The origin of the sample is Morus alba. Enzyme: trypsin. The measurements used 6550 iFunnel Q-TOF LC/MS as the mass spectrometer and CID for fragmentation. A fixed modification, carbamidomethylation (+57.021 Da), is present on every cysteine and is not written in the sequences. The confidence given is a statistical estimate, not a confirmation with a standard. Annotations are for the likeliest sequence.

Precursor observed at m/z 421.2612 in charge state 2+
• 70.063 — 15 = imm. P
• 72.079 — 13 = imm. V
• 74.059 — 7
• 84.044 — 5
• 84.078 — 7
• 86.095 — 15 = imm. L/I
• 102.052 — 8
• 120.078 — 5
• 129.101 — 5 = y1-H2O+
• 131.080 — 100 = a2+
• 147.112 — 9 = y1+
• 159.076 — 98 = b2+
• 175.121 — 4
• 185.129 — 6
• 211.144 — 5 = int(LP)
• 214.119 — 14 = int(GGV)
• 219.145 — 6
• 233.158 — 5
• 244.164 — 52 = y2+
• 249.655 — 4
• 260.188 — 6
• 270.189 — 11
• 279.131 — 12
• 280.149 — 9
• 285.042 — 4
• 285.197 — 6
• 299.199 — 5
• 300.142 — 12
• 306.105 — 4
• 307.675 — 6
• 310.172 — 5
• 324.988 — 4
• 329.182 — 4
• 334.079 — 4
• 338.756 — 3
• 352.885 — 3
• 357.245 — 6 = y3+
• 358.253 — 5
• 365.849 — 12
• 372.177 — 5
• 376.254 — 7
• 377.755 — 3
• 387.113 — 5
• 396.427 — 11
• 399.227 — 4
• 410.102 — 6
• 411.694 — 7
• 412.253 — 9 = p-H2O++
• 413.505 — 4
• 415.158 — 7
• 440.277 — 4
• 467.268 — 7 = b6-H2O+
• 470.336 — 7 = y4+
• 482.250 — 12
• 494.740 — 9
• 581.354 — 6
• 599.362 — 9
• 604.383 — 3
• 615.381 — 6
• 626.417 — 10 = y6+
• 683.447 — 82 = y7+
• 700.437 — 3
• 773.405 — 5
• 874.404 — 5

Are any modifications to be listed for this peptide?
None.

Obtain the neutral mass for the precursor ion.
First m/z − 1.00728, then × 2: 840.508 Da.

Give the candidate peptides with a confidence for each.
SAGGVLLPK
Assignment confidence: 99%
Lower-ranked matches: none close

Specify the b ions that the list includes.
b2.

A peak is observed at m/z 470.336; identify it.
Ion: y4+. m/z: 470.336. Corresponds to the last 4 residues (LLPK), charge 1+.

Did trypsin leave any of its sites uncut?
Count: 0.

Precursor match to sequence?
Compared with the calculated m/z (421.2607), the error amounts to +1.1 ppm.